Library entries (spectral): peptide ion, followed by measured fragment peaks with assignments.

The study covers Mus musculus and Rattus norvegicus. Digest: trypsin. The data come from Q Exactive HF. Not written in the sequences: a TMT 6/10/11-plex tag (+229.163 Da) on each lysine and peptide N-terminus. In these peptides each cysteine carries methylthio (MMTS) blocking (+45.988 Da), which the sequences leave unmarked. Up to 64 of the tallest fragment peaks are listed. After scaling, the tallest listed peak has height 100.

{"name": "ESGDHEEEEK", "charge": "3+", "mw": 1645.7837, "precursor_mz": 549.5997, "Mz": [110.0709,155.6255,173.1488,175.1179,186.1525,188.1588,221.2473,230.1688,236.0650,239.1118,242.1483,248.1790,259.0904,331.2155,335.6749,355.1741,359.2110,364.1801,376.2727,378.1777,428.7022,442.6985,446.2417,459.3090,477.3218,487.3085,503.2656,505.3144,505.6149,506.2822,507.2187,515.7551,520.2900,527.6146,542.3477,543.2586,543.5944,546.3057,557.7396,571.7395,616.3481,618.2415,618.2900,634.3577,636.7671,745.3925,746.3346,746.8347,763.3990,792.4102,794.4683,856.4091,874.4279,892.4441], "relInt": [100,2,2,2,2,2,2,46,3,2,4,3,3,12,3,3,12,26,29,37,9,36,4,3,5,4,12,21,4,5,20,3,8,10,4,4,25,9,3,8,4,5,100,28,3,4,3,3,28,3,3,4,4,14], "ann": ["H immonium","","","","","","","tag ion","","","","","internal-EE","a1+","","","b1+","","y1+","b5++","","b6++","b2+","","","y2-H2O+","b3+","y2+","","","b7++","","","","","","precursor-H2O+++","","","b8++","y3-H2O+","","b4+","y3+","","y4-H2O+","","","y4+","","","","y5-H2O+","y5+"]}
Estimated probability: 99%

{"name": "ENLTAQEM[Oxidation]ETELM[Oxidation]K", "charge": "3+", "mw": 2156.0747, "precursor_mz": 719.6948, "Mz": [110.0708,112.0865,116.0701,120.0800,133.0600,136.0750,141.1017,158.0916,171.0755,175.1180,176.1583,185.0914,186.1514,188.1587,194.0906,199.1067,229.1170,230.1686,231.0955,242.1122,249.7004,301.2052,317.2003,324.1152,331.2150,343.2520,359.2100,376.2733,459.3107,473.2541,473.3247,523.3086,572.3917,586.3361,669.3715,669.4235,671.3856,676.6452,686.8821,687.3815,697.6484,698.7101,703.4162,711.3264,740.4086,758.4196,886.4810,933.5084,1000.0659,1015.5214,1019.5035,1117.5757], "relInt": [9,7,6,7,6,64,6,8,5,23,5,6,7,10,6,6,6,100,6,6,5,6,8,8,8,6,12,39,11,36,51,11,8,10,9,7,8,9,34,70,8,8,10,7,8,22,9,11,9,10,8,9], "ann": ["","","","","","","","","","","","","","","","","","tag ion","","","","","","","a1+","","b1+","y1+","y2-CH4SO+","b2+","","y2+","y3-CH4SO+","b3+","b4-H2O+","","","","","b4+","","","","","b5-H2O+","b5+","b6+","","","b7+","",""]}
Estimated probability: 99%